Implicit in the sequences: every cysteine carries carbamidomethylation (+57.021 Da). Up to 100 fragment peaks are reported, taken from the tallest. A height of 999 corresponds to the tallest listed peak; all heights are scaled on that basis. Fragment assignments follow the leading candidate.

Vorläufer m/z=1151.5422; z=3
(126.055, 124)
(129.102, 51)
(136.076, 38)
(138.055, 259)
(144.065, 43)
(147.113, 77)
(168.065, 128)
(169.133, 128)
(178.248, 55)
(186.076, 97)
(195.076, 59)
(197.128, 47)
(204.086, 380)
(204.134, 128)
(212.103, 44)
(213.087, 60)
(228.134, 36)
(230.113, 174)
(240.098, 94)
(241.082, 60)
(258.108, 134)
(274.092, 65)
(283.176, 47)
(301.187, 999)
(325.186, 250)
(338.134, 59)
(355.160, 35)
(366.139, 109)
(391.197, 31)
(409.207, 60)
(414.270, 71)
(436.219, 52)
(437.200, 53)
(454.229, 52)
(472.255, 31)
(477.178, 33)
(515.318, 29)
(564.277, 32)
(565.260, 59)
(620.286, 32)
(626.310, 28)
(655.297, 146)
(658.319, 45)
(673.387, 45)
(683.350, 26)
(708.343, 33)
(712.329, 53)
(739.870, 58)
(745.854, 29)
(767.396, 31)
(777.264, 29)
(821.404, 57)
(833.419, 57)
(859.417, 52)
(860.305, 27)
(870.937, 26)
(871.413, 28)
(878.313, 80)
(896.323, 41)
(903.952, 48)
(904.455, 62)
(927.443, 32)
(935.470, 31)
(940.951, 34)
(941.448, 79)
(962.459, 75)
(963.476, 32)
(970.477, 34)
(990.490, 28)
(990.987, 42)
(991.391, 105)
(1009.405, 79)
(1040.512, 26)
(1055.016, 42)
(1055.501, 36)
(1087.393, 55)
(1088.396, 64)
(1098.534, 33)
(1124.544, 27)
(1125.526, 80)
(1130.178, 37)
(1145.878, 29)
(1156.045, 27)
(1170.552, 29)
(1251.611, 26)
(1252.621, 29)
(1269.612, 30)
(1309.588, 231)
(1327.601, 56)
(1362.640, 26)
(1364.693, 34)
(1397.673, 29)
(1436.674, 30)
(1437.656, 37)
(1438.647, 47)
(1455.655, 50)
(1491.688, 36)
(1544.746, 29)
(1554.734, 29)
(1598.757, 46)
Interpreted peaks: 147.113 y1, 204.134 y2, 301.187 y3, 414.270 y4, 515.318 y5, 673.387 y7, 833.419 y8, 962.459 y9, 1125.526 y10, 1327.601 y11, 1455.655 y12, 1554.734 y13, 1156.045 y19 2+, 1269.612 y22 2+, 1362.640 y24 2+, 258.108 b2, 355.160 b3, 454.229 b4, 129.102 y1-H2O, 283.176 y3-H2O, 1309.588 y11-H2O, 655.297 y11-H2O 2+, 1437.656 y12-H2O, 240.098 b2-H2O, 241.082 b2-NH3, 338.134 b3-NH3, 436.219 b4-H2O, 437.200 b4-NH3, 564.277 b5-H2O, 565.260 b5-NH3, 712.329 b6-NH3, 1124.544 b11-H2O, 1491.688 b14-NH3, 745.854 b14-H2O 2+, 859.417 b16-H2O 2+, 940.951 b17-H2O 2+, 941.448 b17-NH3 2+, 990.490 b18-H2O 2+, 230.113 a2, 1145.878 p-NH3 3+, 169.133 PV-CO internal, 197.128 PV internal, 228.134 VQ internal, 325.186 PVQ internal, 391.197 INY internal, 472.255 PVQF internal, 658.319 PVQFGE internal, 136.076 imm Y, 990.987 b18-H2O 2+ isotope, 1438.647 y12-H2O isotope
Peptide matches: {"QEPVQFGEIGGHTQINYVQW[+15.9949]YECGTTIPGK": "favoured"}
Precursor neutral mass: 3451.605 Da

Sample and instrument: This sample is of Homo sapiens origin. Recorded for this sample: material: intervertebral disc; extract: 4M guanidine hydrochloride extract, tryptic peptides; fraction: high pH reversed-phase fraction 2. enzyme=trypsin. Run on Orbitrap Fusion Lumos, fragmented with HCD.